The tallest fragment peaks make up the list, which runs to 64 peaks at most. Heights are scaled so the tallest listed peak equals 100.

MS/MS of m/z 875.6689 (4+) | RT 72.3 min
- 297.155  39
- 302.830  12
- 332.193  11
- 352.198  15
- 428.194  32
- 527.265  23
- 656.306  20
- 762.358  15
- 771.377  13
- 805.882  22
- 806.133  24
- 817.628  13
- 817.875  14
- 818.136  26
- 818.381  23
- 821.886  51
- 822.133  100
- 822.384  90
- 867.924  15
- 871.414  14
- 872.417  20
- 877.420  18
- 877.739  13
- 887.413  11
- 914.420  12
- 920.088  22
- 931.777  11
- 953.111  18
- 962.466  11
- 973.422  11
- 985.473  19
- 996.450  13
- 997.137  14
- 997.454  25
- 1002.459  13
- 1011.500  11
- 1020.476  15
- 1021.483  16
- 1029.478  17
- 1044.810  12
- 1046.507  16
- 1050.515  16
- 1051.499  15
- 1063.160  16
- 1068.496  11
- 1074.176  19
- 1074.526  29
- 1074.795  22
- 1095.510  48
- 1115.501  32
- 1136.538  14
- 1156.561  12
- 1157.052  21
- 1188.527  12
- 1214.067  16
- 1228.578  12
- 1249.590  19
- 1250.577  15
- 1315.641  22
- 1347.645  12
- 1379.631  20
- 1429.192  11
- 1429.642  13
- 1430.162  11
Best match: SKPGAAMVEMADGYAVDRAITHLNNNFM(ox)FGQK
Confidence in the match: probable, 90%
Mods: oxidation on M28
Mass error: -0.5 ppm
Share of listed intensity explained: 53%
Protein match: Heterogeneous nuclear ribonucleoprotein L (Hnrnpl, Q8R081)
Position in protein: 414-445
Organism: Mus musculus
Measured neutral mass: 3498.646 Da
Residues whose order the peaks leave open: S1-K2, G4-A5, A6-M7, E9-M10, G13-Y14, A15-A19, I20-H22, N26-F29, G30-K32
Assigned peaks: 332.193 -> y3 | 887.413 -> y7 | 1115.501 -> y9 | 1228.578 -> y10 | 527.265 -> y13³⁺ | 1046.507 -> y18²⁺ | 1156.561 -> y20²⁺ | 771.377 -> y20³⁺ | 1214.067 -> y21²⁺ | 1249.590 -> y22²⁺ | 1379.631 -> y24²⁺ | 920.088 -> y24³⁺ | 1429.192 -> y25²⁺ | 953.111 -> y25³⁺ | 1020.476 -> y27³⁺ | 1063.160 -> y29³⁺ | 1095.510 -> y30³⁺ | 821.886 -> y30⁴⁺ | 1002.459 -> b10 | 1188.527 -> b12 | 1136.538 -> b22²⁺ | 352.198 -> b4-H2O | 871.414 -> precursor-NH3⁴⁺ | 297.155 -> int(PGAA) | 428.194 -> int(PGAAM) | 822.133 -> y30⁴⁺ M+1 | 822.384 -> y30⁴⁺ M+2

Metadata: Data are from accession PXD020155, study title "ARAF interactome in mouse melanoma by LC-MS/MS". The material is from Mus musculus. Sample details: strain: NRAS-mutated mouse melanoma cells; material: cultured melanoma cells; medium: HAM F-12 with 10% fetal bovine serum; extract: anti-ARAF immunoprecipitation, on-bead tryptic digest. The digest was prepared with trypsin. Fragmentation was carried out by HCD, with Q Exactive HF-X as the instrument.